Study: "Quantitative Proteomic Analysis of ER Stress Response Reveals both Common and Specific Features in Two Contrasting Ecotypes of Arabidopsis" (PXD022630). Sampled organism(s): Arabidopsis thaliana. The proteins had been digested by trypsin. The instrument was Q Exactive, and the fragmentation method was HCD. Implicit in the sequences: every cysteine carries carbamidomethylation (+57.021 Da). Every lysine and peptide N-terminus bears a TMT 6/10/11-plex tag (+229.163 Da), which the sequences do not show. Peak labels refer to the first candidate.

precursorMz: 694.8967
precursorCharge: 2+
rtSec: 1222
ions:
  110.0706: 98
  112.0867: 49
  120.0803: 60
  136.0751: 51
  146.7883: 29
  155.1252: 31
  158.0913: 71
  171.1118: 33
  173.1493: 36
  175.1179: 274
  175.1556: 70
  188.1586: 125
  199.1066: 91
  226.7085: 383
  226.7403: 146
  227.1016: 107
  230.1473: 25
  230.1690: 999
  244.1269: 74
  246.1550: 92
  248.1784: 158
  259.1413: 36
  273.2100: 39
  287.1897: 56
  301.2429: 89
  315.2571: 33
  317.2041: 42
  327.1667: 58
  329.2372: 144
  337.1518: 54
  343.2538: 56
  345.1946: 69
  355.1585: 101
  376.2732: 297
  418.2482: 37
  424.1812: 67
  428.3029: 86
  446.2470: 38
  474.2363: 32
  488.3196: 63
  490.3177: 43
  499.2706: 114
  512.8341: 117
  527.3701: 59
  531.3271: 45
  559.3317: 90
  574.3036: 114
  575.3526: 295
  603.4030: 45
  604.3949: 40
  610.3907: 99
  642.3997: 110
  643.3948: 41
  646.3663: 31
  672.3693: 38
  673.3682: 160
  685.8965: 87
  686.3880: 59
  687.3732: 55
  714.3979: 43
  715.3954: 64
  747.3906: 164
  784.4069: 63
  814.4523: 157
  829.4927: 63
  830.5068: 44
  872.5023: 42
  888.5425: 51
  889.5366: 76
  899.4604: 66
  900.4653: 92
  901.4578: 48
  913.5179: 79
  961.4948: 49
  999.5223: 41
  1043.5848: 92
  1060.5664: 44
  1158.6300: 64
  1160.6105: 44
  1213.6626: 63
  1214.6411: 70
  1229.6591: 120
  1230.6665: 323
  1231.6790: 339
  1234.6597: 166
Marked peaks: 175.1179 [y1 +R] | 575.3526 [y5] | 747.3906 [y7 +GN(+0.98)] | 961.4948 [y9 +VD] | 1060.5664 [y10 +V] | 329.2372 [b1 +V] | 428.3029 [b2 +V] | 527.3701 [b3 +V] | 642.3997 [b4 +D] | 814.4523 [b6 +GN(+0.98)] | 913.5179 [b7 +V] | 1214.6411 [b10 +ITS] | 158.0913 [y1-NH3] | 345.1946 [y3-H2O] | 672.3693 [y6-H2O] | 673.3682 [y6-NH3] | 301.2429 [a1] | 685.8965 [precursor-H2O^2] | 686.3880 [precursor-NH3^2] | 112.0867 [immonium R-NH3] | 230.1690 [whole tag] | 643.3948 [b4 13C]
Shortlist:
- VVVDGN(+0.98)VITSR: 0.98
Modifications: deamidation on N6; Molecular formula: C57[13C]4H106N15[15N]O20; Calculated monoisotopic mass: 1387.7874 Da; Precursor error: -6.1 ppm; Intensity explained: 38%; Bond coverage: 7 of 10; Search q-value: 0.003; Order taken from the database: G5-N6, I8-S10